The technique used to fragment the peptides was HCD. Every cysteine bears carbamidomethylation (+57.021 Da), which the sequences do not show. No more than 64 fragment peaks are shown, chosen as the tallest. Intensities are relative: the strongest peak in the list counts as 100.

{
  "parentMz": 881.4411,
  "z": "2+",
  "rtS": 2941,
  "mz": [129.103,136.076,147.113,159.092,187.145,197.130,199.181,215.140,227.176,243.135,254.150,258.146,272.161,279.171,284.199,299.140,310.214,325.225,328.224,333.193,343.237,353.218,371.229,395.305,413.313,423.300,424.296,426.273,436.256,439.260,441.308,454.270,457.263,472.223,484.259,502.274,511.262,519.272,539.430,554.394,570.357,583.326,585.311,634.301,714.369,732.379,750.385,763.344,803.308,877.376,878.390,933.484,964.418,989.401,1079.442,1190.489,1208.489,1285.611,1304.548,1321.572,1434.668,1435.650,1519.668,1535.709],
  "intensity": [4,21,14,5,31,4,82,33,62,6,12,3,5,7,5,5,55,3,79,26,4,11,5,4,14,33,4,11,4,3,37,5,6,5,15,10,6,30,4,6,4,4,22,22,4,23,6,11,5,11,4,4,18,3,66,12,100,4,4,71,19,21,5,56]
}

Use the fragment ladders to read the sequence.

The neutral mass of the precursor (m/z 881.4411, 2+) is 1760.868 Da.

y ions read from the C-terminal end; the starting point is water plus a proton (19.018):
y1 147.113: +128.095 = K
y2 333.193: +186.080 = W
y3 519.272: +186.079 = W
y4 634.301: +115.029 = D
y5 763.344: +129.043 = E
y7 964.418: +201.074 = possibly N + S (order not shown)
y8 1079.442: +115.024 = D
y9 1208.489: +129.047 = E
y10 1321.572: +113.083 = L/I
y11 1434.668: +113.096 = L/I
y12 1535.709: +101.041 = T
Intact peptide (MH+) less the final y ion: 226.17 = maybe L/I + L/I

We read the b series from the N-terminus, starting from a proton (1.007):
b2 227.176: +226.169 = maybe L/I + L/I
b3 328.224: +101.048 = T
b4 441.308: +113.084 = L/I
b5 554.394: +113.086 = L/I

Together the steps give <gap 226.169>TLLED<gap 201.074>EDWWK, with each open stretch written as its mass. Leu and Ile weigh the same, so both are written L.

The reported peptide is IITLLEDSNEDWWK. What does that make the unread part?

226.169: II, 226.168 by calculation
201.074: SN, 201.075 by calculation
Whole peptide: calculated 1760.862 Da, measured 1760.868.

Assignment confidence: 0.99
Assignments:
y1	147.113
y2	333.193
y3	519.272
y4	634.301
y5	763.344
y7	964.418
y8	1079.442
y9	1208.489
y10	1321.572
y11	1434.668
y12	1535.709
b2	227.176
b3	328.224
b4	441.308
b5	554.394
y1-H2O	129.103
y9-H2O	1190.489
y10-NH3	1304.548
b3-H2O	310.214
b4-H2O	423.300
a2	199.181
a4	413.313
IT-CO internal	187.145
IT-H2O internal	197.130
IT internal	215.140
LE internal	243.135
Imm-W	159.092